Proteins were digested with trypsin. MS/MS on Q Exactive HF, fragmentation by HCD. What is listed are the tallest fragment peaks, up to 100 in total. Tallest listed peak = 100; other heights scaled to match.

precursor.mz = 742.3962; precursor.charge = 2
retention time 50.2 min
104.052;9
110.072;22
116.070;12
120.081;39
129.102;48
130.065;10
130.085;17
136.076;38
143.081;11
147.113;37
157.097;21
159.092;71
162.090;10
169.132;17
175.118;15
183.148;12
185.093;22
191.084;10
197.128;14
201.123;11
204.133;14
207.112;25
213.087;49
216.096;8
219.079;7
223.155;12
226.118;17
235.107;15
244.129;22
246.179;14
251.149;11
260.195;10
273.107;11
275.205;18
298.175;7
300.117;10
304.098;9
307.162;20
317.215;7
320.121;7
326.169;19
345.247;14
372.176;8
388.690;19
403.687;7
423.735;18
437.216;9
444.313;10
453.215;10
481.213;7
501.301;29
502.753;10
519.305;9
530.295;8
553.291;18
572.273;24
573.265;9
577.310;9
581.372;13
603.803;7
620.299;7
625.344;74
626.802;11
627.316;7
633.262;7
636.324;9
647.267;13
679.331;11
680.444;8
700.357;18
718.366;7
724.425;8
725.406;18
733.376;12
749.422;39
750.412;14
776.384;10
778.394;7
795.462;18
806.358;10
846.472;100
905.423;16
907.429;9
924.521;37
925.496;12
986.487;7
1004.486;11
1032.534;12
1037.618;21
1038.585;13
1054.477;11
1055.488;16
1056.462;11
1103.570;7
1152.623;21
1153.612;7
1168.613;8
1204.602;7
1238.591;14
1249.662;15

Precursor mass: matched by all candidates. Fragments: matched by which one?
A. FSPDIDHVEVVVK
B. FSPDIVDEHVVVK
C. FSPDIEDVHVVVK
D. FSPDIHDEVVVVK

FSPDIEDVHVVVK (C). Matches (b and y ions) = 12 for A, 13 for B, 15 for C and 12 for D.

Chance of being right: 0.99
Interpreted peaks: immonium H (110.072), immonium F (120.081), y1-H2O (129.102), y1-NH3 (130.085), y1 (147.113), a2 (207.112), b2 (235.107), y2 (246.179), internal-SPD (300.117), internal-PDI (326.169), y3 (345.247), y4 (444.313), y9 2+ (519.305), y5 (581.372), y11 2+ (625.344), y6 (680.444), precursor-H2O 2+ (733.376), y7 (795.462), y8 (924.521), y9 (1037.618), y10 (1152.623), b11 (1238.591), y11 (1249.662)